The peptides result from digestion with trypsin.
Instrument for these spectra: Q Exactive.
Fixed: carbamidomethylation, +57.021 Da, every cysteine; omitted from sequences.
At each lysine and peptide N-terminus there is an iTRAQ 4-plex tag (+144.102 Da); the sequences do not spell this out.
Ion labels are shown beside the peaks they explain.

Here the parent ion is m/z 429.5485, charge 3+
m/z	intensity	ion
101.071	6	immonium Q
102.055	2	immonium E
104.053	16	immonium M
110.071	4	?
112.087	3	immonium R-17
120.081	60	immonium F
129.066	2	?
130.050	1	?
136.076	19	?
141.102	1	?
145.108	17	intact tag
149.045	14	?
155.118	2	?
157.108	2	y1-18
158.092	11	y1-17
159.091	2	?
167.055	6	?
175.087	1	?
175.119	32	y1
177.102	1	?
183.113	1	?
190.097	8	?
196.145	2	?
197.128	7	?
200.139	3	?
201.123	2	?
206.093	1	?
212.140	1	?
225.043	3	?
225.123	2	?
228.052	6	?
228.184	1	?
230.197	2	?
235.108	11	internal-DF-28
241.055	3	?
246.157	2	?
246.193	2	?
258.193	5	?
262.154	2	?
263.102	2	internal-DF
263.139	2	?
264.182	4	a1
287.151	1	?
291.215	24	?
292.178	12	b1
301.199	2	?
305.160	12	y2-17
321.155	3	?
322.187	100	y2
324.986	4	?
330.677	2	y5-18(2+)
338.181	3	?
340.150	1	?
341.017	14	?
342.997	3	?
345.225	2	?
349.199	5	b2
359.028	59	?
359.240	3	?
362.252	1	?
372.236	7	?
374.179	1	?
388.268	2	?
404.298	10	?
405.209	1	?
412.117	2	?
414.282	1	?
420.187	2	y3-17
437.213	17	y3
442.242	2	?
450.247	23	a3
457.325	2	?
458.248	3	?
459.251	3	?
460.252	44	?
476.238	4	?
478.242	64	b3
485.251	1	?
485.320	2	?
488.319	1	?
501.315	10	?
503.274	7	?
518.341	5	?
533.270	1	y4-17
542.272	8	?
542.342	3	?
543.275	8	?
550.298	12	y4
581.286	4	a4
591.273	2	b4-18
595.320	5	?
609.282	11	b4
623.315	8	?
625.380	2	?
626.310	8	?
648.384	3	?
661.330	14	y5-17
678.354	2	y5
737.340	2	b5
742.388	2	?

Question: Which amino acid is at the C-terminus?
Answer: Arginine [R].

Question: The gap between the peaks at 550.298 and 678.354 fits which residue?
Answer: It works out to 128.056, which fits glutamine (Q) (residue mass 128.059).

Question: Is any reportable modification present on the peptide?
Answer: No, none to report.

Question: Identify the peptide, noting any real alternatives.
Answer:
1) FGEMQLDFR, probability 99%

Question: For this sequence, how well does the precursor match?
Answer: Theoretical m/z 429.5488; mass error -0.8 ppm.

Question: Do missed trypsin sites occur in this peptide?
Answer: Missed sites: 0.

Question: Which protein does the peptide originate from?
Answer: Dolichyl-diphosphooligosaccharide--protein glycosyltransferase subunit STT3B (Stt3b, Q3TDQ1), residues 722 to 730.